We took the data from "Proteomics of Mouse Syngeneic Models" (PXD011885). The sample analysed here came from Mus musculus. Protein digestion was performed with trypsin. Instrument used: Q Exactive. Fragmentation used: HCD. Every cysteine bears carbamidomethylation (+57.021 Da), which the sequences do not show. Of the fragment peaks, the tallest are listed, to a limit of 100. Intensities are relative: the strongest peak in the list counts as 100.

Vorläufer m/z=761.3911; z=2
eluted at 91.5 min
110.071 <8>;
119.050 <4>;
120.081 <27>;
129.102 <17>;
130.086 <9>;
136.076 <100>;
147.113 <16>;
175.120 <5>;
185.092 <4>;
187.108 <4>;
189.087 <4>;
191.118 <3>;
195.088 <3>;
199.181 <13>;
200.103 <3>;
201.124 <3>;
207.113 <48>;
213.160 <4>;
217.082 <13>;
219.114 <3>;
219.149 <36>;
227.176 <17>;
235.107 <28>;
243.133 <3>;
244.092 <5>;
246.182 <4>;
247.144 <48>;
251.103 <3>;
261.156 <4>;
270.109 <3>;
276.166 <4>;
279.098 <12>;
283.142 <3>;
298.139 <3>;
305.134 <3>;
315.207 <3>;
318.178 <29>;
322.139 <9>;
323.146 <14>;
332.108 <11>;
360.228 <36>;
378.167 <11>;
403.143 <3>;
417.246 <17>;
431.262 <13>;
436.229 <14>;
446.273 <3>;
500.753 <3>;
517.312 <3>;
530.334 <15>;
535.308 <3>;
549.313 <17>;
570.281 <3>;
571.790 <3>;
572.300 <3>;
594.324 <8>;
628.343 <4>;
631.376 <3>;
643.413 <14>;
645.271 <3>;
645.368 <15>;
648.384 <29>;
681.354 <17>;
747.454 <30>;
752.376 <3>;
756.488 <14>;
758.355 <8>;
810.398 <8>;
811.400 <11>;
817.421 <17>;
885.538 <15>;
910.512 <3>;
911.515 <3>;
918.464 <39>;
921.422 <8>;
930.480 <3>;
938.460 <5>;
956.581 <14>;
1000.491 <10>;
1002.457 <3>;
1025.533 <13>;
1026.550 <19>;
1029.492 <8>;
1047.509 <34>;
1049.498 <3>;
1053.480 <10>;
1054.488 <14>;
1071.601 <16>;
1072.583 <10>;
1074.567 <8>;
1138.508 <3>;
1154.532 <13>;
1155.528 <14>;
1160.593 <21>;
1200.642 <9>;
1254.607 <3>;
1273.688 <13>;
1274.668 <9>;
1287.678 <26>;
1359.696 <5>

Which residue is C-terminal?
K, lysine.

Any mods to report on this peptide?
No, none.

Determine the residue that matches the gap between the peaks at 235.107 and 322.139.
For a gap of 87.032, the match is serine (S), with residue mass 87.032.

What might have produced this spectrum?
YASEDAELLLVGNK (prob. 0.90)

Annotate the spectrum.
[(147.113, "y1"), (261.156, "y2"), (318.178, "y3"), (417.246, "y4"), (530.334, "y5"), (643.413, "y6"), (756.488, "y7"), (885.538, "y8"), (956.581, "y9"), (1071.601, "y10"), (1200.642, "y11"), (1287.678, "y12"), (235.107, "b2"), (322.139, "b3"), (129.102, "y1-H2O"), (130.086, "y1-NH3"), (207.113, "a2"), (752.376, "precursor-H2O++"), (332.108, "internal SED"), (403.143, "internal ASED"), (136.076, "imm Y")]
Probable second peptide in the scan: GAHGIIVVYDVTDQESYANVK, charge 3, m/z 760.05; its peaks: y2 246.182, b4 323.146, y4 431.262, b5 436.229, b6 549.313, y5 594.324, b7 648.384, y6 681.354, b8 747.454, y7 810.398, b9 910.512, y8 938.460, y9 1053.480, y10 1154.532